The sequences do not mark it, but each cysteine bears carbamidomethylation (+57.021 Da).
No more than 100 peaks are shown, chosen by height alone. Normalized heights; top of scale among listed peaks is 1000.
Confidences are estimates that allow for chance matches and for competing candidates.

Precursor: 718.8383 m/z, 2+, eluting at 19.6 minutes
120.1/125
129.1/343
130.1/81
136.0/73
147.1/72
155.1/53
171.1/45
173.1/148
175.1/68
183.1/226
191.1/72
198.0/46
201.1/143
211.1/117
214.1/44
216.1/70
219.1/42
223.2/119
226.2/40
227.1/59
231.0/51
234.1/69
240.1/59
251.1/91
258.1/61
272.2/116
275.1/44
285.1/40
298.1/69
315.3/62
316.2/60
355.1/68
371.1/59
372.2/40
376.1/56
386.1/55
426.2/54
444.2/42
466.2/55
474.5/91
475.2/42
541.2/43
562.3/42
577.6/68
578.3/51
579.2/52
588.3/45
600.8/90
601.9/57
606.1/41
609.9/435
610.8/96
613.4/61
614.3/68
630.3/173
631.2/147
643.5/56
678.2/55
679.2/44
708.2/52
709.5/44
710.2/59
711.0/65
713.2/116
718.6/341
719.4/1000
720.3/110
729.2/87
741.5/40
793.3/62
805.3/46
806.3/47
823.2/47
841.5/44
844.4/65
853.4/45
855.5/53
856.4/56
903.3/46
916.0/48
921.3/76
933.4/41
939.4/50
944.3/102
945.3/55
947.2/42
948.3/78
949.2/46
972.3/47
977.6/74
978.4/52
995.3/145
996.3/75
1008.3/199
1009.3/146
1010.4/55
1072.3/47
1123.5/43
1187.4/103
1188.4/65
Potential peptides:
1. FAPLSQDQM(ox)MPR | 65%
2. FAPLSQDQMM(ox)PR | 35%
Same sequence; the site is what is uncertain.
Source protein: Activator 1 subunit 5 (RfC3, Q9VKW3) | Location: 165-176
Fragment assignments, taking the likeliest candidate:
y1 +R 175.1
y2 +P 272.2
y5 +QM(ox)M 678.2
y6 +D 793.3
y7 +Q 921.3
y8 +S 1008.3
y10^2 +PL 609.9
b2 +FA 219.1
y3-NH3 386.1
b2-H2O 201.1
b3-H2O 298.1
a2 191.1
y8+i 1009.3

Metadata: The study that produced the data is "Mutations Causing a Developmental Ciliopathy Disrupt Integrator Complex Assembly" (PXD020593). Species listed for the study: Drosophila melanogaster and Homo sapiens. The protein sample was treated with trypsin for digestion. MS used: Orbitrap Fusion. Low-resolution MS/MS; allow 0.5 m/z on fragment masses.